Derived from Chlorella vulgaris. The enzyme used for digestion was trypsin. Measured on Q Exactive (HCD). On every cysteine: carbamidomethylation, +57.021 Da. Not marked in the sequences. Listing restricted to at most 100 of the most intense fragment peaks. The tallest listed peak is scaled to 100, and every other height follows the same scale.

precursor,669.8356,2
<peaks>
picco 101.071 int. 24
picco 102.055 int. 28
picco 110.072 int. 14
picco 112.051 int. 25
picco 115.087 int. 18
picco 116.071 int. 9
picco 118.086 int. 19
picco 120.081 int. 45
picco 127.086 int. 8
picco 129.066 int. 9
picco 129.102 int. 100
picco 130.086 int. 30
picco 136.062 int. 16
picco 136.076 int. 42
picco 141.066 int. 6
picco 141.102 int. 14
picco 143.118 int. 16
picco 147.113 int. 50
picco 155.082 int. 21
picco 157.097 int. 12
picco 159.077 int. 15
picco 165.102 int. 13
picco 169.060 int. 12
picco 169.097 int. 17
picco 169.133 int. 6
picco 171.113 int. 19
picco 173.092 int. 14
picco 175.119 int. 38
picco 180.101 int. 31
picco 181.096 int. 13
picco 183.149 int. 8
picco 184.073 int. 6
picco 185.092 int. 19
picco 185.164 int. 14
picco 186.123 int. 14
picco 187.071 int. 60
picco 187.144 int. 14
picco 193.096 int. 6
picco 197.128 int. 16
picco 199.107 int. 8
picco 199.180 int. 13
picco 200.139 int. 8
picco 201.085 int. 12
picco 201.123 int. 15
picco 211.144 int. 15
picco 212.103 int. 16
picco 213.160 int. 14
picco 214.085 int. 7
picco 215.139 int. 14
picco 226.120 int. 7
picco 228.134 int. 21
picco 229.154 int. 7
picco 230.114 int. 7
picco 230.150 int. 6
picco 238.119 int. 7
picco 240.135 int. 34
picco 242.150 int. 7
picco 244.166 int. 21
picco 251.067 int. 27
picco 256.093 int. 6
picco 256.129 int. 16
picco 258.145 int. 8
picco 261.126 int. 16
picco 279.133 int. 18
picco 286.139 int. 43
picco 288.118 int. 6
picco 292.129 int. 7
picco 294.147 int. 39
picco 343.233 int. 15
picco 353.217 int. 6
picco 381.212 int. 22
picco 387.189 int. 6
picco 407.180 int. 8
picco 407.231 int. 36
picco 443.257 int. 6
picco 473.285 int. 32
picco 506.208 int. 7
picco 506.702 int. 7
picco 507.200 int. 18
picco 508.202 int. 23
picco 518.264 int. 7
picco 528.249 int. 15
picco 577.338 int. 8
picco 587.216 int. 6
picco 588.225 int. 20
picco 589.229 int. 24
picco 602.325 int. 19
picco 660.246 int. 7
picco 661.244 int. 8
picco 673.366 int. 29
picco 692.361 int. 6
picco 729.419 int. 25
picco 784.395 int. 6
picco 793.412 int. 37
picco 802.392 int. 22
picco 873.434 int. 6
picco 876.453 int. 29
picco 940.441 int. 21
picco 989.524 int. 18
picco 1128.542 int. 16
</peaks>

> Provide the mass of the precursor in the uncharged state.
M = (m/z − 1.00728) × 2 = 1337.657 Da.

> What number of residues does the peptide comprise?
12 amino acid residues.

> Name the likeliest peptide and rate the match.
EGVLM(+15.99)TDAVLM(+15.99)K, 0.99

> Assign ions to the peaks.
147.113 = y1, 294.147 = y2, 407.231 = y3, 577.338 = y5, 692.361 = y6, 793.412 = y7, 940.441 = y8, 187.071 = b2, 286.139 = b3, 129.102 = y1-H2O, 130.086 = y1-NH3, 230.150 = y2-CH4SO, 343.233 = y3-CH4SO, 876.453 = y8-CH4SO, 518.264 = y9-H2O++, 169.060 = b2-H2O, 381.212 = b4-H2O, 528.249 = b5-H2O, 102.055 = a1, 159.077 = a2, 258.145 = a3, 288.118 = int TDA, 387.189 = int TDAV